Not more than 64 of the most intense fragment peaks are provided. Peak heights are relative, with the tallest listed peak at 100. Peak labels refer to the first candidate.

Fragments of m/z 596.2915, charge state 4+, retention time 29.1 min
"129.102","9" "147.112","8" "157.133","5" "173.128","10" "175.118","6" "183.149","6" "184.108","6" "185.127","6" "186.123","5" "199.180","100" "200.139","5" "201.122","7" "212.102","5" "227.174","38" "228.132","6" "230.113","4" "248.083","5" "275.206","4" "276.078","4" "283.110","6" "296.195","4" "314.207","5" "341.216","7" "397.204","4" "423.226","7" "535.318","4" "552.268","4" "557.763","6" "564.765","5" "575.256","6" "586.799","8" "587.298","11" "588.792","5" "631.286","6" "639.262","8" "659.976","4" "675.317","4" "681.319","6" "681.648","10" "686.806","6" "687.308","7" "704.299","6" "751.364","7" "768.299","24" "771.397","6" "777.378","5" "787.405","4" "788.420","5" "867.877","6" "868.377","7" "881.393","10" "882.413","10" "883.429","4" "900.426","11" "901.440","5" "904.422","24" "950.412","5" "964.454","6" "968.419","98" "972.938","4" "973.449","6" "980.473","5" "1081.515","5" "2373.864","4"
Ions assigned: 147.112 (y1+ +K); 275.206 (y2+ +K); 771.397 (y6+); 900.426 (y7+ +E); 557.763 (y9++ +DV); 631.286 (y10++ +M[Oxidation]); 867.877 (y14++); 972.938 (y16++ +PI); 681.319 (y17+++ +P); 227.174 (b2+ +LL); 341.216 (b3+ +N); 535.318 (b5+ +PP); 129.102 (y1-H2O+); 882.413 (y7-H2O+); 883.429 (y7-NH3+); 686.806 (y11-NH3++); 199.180 (a2+); 681.648 (y17+++ isotope); 687.308 (y11-NH3++ isotope); 868.377 (y14++ isotope)
Leading candidate: LLNPPIDETQM[Oxidation]DVETEHEKK (prob. 0.99)
Modified residues: oxidation on M11
Mass error: -2.2 ppm
Share of listed intensity explained: 41%
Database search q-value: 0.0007
Measured neutral mass: 2381.137 Da
Residues the ladder does not order: D7-Q10, D12-V13, T15-E18

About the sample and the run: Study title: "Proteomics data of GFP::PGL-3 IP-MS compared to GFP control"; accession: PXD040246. The sample comes from Caenorhabditis elegans. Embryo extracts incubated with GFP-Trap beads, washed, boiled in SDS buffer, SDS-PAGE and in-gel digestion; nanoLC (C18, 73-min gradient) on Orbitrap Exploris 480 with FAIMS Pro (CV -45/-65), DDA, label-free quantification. Protein cleavage by trypsin. Instrument: Orbitrap Exploris 480; fragmentation: HCD.